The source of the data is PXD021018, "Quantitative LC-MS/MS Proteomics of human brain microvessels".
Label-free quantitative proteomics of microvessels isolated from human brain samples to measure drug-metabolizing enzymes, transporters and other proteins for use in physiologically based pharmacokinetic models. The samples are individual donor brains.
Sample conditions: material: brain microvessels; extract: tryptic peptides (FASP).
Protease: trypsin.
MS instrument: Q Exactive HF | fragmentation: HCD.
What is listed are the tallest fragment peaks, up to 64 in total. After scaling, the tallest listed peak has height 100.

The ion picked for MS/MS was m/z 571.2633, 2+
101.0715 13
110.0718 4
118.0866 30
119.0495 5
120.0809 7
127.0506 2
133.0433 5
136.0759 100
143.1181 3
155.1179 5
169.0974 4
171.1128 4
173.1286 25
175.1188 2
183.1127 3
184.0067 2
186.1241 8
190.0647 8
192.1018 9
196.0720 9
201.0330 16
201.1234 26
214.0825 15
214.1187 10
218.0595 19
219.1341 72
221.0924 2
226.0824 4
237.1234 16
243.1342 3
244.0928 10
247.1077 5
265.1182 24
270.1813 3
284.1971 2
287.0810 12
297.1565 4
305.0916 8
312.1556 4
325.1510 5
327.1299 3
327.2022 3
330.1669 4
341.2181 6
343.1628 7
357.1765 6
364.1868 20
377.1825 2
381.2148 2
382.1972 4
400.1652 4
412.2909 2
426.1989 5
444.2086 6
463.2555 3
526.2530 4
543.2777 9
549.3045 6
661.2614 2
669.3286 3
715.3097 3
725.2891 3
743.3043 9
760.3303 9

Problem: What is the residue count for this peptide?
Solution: A total of 10 residues.

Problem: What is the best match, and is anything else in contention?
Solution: GC(+57.02)SLENVYTV 0.99

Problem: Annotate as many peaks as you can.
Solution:
136.0759,immonium Y
219.1341,y2
118.0866,y1
201.1234,y2-H2O
265.1182,internal-YT
364.1868,y3-H2O
218.0595,b2
237.1234,internal-YT-CO
287.0810,b3-H2O
244.0928,internal-EN
214.1187,internal-NV
743.3043,b7-NH3
760.3303,b7
190.0647,a2
305.0916,b3
186.1241,internal-NV-CO
343.1628,internal-ENV
357.1765,internal-LEN
444.2086,internal-SLEN
133.0433,immonium C(cam)
325.1510,internal-ENV-H2O
247.1077,internal-YT-H2O
382.1972,y3
330.1669,internal-SLE
312.1556,internal-SLE-H2O
226.0824,internal-EN-H2O
400.1652,b4-H2O
463.2555,y4-H2O
243.1342,internal-LE
377.1825,internal-NVY
661.2614,b6

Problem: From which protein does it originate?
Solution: Laminin subunit alpha-2 (LAMA2, P24043), residues 2520 to 2529.

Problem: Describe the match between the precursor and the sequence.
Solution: Calc. m/z 571.2633, error -0.1 ppm.

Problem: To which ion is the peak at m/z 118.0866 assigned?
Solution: m/z 118.0866: y1, the last residue (V), charge 1+.

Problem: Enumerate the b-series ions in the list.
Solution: b2, b3, b6 and b7.